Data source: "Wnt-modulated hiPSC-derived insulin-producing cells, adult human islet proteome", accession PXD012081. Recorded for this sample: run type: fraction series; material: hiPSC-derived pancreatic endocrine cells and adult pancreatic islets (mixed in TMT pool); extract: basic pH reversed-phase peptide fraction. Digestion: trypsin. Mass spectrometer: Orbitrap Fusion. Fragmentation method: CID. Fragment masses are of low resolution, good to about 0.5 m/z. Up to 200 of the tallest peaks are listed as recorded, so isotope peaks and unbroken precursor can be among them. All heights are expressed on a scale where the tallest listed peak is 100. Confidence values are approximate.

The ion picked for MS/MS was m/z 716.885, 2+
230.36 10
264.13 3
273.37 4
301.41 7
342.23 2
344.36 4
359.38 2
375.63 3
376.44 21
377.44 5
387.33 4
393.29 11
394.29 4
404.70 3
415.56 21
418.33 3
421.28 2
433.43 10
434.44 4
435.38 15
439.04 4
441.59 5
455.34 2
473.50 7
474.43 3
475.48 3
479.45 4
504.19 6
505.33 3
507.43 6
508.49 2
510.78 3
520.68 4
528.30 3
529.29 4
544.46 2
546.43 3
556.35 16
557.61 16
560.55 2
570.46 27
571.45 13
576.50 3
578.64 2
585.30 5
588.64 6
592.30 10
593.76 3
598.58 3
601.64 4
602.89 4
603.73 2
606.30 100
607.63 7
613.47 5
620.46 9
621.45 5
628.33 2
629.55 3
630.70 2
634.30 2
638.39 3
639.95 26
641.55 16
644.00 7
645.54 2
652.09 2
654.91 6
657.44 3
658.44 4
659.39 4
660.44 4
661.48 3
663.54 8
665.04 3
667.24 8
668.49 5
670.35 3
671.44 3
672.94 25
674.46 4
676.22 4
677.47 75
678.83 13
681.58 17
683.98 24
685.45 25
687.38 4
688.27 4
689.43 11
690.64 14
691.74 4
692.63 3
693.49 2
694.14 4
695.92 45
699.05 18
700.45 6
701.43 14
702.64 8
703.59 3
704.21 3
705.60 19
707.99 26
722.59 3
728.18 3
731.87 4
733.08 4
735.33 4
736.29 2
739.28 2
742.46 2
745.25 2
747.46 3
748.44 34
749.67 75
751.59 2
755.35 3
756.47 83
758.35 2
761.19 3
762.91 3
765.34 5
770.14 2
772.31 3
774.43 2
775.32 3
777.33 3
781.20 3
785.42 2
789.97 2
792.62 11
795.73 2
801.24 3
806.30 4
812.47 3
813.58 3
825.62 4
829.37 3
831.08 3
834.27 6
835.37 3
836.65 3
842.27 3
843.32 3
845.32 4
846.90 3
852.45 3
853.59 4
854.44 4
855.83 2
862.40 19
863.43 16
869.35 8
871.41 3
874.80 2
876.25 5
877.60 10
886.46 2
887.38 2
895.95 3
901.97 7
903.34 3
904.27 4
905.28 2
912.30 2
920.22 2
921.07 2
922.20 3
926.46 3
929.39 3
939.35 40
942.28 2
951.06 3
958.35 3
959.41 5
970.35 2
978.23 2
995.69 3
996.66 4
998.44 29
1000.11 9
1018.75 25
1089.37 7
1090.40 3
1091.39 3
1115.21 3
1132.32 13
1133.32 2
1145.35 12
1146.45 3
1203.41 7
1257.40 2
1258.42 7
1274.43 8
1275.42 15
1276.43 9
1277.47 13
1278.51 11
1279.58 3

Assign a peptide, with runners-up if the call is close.
(tmt)-ANPEDLEFIR
Conf.: almost certain

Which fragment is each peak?
  273.37 a1
  301.41 b1
  415.56 b2
  435.38 y3
  641.55 b4
  677.47 y5
  707.99 precursor-H2O 2+
  756.47 b5
  774.43 y6-H2O
  792.62 y6
  998.44 b7
  1018.75 y8

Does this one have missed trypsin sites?
No missed cleavages.

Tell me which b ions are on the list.
b1, b2, b4, b5 and b7.

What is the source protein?
TBC1 domain family member 25 (TBC1D25, Q3MII6), residues 276 to 285.